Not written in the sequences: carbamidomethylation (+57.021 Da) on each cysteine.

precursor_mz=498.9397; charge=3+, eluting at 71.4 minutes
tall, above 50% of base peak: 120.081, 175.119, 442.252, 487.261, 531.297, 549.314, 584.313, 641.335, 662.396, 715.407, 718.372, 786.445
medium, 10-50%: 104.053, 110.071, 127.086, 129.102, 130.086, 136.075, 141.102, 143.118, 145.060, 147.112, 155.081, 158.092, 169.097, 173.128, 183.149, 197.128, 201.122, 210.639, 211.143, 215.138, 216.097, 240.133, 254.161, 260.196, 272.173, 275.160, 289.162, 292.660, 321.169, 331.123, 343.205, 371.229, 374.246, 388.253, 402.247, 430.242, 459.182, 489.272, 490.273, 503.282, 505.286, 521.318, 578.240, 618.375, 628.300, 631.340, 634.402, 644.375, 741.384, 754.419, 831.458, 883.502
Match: SGAVQGAGLLGPGSPAR
Confidence in the match: 0.99
Modified residues: none | Formula: C63H107N21O21 | Precursor error: +1.5 ppm | Backbone bonds with an ion: 10 of 16 | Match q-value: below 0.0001 | From protein: SLAIN motif-containing protein 2 (Slain2, Q8CI08) | Location: 35-51 | Species: Mus musculus | Precursor neutral mass: 1493.797 Da | Order not fixed by the main ion series: S1-G2, V4-G8, P15-A16
Ions assigned: 145.06 (b2) | 158.09 (y1-NH3) | 175.12 (y1) | 216.10 (b3) | 292.66 (y6++) | 321.17 (y7++) | 343.21 (y3) | 430.24 (y4) | 487.26 (y5) | 489.27 (y11-H2O++) | 584.31 (y6) | 628.30 (b8) | 641.34 (y7) | 741.38 (b9) | 754.42 (y8)

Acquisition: The biological material was derived from Mus musculus. Conditions of this sample: strain: Pkd1 flox/flox; Pax8rtTA; TetOCre; material: primary kidney cell culture; extract: anti-Anks3 immunoprecipitate, 75 kDa gel band. Digestion was done with trypsin. Measurements were performed with Q Exactive Plus as the instrument.